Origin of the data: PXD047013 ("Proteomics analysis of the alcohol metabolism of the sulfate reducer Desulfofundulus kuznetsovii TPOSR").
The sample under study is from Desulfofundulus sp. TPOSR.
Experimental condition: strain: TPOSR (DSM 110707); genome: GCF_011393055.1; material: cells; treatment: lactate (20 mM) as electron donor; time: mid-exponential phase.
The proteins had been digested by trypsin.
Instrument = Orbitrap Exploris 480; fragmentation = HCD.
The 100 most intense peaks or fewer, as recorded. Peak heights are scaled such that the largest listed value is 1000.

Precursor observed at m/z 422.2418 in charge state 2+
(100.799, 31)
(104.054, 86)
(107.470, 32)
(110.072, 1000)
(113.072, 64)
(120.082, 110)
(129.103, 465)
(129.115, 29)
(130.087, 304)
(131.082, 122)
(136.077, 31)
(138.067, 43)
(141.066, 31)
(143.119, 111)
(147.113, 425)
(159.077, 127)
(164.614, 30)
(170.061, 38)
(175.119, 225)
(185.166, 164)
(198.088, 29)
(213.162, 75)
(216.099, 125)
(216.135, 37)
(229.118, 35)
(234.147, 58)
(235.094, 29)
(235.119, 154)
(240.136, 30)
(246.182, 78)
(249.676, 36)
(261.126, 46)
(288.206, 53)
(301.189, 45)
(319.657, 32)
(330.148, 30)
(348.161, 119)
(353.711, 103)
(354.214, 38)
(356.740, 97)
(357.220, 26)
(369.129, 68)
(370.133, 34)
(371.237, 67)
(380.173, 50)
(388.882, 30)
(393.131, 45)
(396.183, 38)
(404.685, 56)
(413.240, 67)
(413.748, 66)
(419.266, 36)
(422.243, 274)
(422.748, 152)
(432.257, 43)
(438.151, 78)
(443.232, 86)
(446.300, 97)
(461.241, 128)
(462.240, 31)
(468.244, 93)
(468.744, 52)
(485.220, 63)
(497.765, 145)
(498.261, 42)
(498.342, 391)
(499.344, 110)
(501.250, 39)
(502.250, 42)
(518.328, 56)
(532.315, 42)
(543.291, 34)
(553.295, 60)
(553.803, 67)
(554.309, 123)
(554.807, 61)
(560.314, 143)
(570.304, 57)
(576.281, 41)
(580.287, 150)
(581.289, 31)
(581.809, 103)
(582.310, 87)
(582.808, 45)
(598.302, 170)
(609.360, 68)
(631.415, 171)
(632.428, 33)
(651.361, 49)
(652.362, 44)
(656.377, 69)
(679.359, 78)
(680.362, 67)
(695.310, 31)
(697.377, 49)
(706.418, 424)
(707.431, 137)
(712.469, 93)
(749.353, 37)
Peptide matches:
1) HPYSLVK: 99%
Molecular formula: C40H62N10O10
Calculated monoisotopic mass: 842.4650 Da
Error: +4.7 ppm
Intensity explained: 48%
Cleavages seen: 6 of 6
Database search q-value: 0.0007
Protein match: Peptide chain release factor 2 (prfB, A0A1M6BZA1)
Observed mass: 842.469 Da
Cleavage: one end was not made by the enzyme
Order not fixed by the main ion series: none
Ions assigned: 147.11 y1, 246.18 y2, 446.30 y4, 609.36 y5, 706.42 y6, 353.71 y6^2+, 235.12 b2, 485.22 b4, 598.30 b5, 697.38 b6, 129.10 y1-H2O, 130.09 y1-NH3, 380.17 b3-H2O, 580.29 b5-H2O, 679.36 b6-H2O, 570.30 a5, 413.24 parent-H2O^2+, 422.24 parent^2+, 461.24 int PYSL, 560.31 int PYSLV, 110.07 imm. H, 136.08 imm. Y, 354.21 y6^2+ M+1, 422.75 parent^2+ M+1, 462.24 int PYSL M+1, 581.29 b5-H2O M+1, 680.36 b6-H2O M+1